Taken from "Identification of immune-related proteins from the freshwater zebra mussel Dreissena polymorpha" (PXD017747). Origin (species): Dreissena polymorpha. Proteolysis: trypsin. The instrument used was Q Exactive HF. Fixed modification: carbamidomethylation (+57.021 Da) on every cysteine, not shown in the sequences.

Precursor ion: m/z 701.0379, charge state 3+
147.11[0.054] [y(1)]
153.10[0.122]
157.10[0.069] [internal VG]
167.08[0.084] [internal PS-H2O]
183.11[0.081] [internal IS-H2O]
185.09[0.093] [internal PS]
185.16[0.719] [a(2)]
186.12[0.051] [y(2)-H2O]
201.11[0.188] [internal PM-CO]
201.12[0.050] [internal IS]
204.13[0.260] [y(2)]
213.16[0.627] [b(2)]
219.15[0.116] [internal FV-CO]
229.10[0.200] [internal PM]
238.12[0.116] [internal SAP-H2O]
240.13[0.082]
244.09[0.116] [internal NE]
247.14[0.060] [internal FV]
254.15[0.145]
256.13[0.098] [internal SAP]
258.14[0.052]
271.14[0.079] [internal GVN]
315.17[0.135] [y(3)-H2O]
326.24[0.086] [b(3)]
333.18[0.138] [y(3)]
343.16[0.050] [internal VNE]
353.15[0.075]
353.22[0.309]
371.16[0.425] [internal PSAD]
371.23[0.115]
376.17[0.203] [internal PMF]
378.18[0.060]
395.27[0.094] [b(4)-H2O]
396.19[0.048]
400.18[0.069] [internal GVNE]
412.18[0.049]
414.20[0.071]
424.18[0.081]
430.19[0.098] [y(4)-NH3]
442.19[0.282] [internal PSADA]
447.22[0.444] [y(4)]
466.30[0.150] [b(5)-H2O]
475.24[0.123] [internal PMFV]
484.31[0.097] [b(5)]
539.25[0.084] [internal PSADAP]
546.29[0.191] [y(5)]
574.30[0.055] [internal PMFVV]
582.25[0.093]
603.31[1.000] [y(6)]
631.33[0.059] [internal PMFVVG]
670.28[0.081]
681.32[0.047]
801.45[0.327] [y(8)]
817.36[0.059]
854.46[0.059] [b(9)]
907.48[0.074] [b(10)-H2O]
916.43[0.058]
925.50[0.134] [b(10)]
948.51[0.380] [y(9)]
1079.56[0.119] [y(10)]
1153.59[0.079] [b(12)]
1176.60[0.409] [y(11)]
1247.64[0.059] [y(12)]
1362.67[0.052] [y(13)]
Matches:
* VIISAPSADAPMFVVGVNEGK, probability 0.99
Mods: none
Calculated monoisotopic mass: 2100.0925 Da
Explained intensity: 85%
Cleavages seen: 15 of 20
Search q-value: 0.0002
Taxon: Dreissena polymorpha